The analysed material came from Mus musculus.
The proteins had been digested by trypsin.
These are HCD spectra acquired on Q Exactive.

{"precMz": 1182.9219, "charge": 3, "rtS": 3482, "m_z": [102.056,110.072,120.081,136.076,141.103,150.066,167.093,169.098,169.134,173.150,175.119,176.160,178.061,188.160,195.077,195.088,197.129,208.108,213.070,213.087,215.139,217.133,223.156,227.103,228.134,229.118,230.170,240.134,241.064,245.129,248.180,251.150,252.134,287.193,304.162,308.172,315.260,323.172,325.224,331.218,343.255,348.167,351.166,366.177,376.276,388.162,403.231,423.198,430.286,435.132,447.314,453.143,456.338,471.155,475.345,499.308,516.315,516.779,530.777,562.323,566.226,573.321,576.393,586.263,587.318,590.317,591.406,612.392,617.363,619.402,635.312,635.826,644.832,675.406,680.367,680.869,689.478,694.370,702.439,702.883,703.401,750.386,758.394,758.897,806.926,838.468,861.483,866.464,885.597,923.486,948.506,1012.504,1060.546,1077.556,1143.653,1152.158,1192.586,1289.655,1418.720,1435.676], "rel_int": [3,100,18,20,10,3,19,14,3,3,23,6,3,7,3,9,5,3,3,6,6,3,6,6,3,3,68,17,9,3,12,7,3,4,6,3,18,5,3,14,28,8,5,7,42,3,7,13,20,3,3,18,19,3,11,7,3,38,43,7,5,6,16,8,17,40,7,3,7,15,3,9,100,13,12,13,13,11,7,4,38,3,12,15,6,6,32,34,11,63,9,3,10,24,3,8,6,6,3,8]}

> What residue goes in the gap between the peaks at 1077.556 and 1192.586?
The difference is 115.030, which corresponds to aspartate (D), residue mass 115.027.

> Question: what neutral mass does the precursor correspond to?
From (m/z − 1.00728) × 3 we get 3545.744 Da.

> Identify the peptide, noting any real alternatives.
(+229.16)-TVC(+57.02)IYGHLDVQPAALEDGWDSEPFTLVER
Estimated probability: 99%

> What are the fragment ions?
110.072 (immonium H); 644.832 (b(9)^2+); 230.170 (tag ion); 923.486 (b(6)); 530.777 (b(7)^2+); 590.317 (b(3)); 703.401 (b(4)); 866.464 (b(5)); 861.483 (y(7)); 1077.556 (y(9)); 175.119 (y(1)); 136.076 (immonium Y); 430.286 (b(2)); 167.093 (internal GH-28); 120.081 (immonium F); 240.134 (internal PAA); 587.318 (b(8)^2+); 758.897 (b(11)^2+ 13C); 331.218 (b(1)); 169.098 (internal PA); 423.198 (internal GHLD); 675.406 (a(4)); 758.394 (b(11)^2+); 694.370 (b(10)^2+); 1060.546 (b(7)); 141.103 (internal PA-28); 635.826 (b(9)-18^2+); 195.088 (internal GH); 1435.676 (y(12)); 403.231 (y(3)); 366.177 (internal HLD); 562.323 (a(3)); 617.363 (y(5)); 251.150 (internal HL); 223.156 (internal HL-28); 1192.586 (y(10)); 227.103 (internal EP); 838.468 (a(5)); 304.162 (y(2)); 215.139 (internal TL); 806.926 (b(12)^2+); 197.129 (internal TL-18); 102.056 (immonium E); 516.315 (y(4)); 229.118 (internal LD); 308.172 (internal GHL); 228.134 (internal VQ); 217.133 (internal PF-28); 245.129 (internal PF)

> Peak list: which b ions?
b1, b2, b3, b4, b5, b6, b7, b8, b9, b10, b11 and b12.

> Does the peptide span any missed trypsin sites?
Count: 0.

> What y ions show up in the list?
y1, y2, y3, y4, y5, y7, y9, y10 and y12.

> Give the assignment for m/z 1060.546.
For m/z 1060.546, the assignment is b(7): the first 7 residues (TVCIYGH), charge 1+.